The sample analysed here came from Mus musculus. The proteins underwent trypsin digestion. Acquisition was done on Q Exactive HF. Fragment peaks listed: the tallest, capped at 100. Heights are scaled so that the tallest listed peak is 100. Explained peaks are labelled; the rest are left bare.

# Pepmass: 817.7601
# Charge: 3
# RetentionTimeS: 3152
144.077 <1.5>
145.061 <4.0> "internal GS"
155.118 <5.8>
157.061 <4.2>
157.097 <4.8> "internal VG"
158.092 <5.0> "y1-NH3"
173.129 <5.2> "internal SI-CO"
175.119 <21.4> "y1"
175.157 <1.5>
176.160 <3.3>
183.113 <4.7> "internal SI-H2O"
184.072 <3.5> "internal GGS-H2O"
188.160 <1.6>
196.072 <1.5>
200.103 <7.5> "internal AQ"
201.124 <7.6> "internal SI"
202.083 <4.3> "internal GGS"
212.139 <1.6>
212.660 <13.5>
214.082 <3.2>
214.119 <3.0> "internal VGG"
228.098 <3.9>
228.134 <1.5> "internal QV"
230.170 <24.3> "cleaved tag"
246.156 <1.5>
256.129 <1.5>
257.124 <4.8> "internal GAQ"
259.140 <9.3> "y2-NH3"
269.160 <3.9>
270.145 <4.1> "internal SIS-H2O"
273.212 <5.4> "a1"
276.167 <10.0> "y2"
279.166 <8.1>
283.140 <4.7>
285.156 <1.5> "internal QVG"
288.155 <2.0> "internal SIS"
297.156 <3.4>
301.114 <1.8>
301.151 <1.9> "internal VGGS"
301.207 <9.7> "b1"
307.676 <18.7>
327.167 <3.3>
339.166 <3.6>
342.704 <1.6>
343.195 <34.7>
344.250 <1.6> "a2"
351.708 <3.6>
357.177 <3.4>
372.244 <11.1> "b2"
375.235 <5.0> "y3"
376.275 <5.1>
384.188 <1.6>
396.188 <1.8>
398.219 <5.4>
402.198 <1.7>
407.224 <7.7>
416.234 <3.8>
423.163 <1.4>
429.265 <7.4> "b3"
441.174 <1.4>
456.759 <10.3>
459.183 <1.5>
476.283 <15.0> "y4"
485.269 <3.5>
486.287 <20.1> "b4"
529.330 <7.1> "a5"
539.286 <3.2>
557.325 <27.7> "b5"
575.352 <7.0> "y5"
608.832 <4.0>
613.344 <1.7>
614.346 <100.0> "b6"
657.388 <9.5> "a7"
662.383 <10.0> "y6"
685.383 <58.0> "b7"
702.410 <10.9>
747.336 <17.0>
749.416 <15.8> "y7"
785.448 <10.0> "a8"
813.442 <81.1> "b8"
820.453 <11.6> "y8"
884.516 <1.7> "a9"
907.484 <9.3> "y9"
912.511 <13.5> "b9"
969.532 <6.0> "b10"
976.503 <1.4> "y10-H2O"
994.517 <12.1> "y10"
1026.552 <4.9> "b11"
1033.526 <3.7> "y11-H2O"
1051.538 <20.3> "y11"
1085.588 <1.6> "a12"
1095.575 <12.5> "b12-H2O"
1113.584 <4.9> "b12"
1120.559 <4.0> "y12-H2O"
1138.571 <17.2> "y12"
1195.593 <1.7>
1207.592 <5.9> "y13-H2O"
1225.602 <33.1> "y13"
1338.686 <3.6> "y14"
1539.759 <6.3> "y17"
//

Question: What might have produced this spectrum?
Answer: [TMT6plex]-AAGGAGAQVGGSISSGSSASSVTVTR 99%

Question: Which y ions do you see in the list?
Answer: y1, y2, y3, y4, y5, y6, y7, y8, y9, y10, y11, y12, y13, y14 and y17.

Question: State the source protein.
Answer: Prelamin-A/C (Lmna, P48678), residues 600 to 625; number of other genes with the same peptide: 1.

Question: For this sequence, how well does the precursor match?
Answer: The mass error is +0.8 ppm, as the calculated m/z is 817.7594.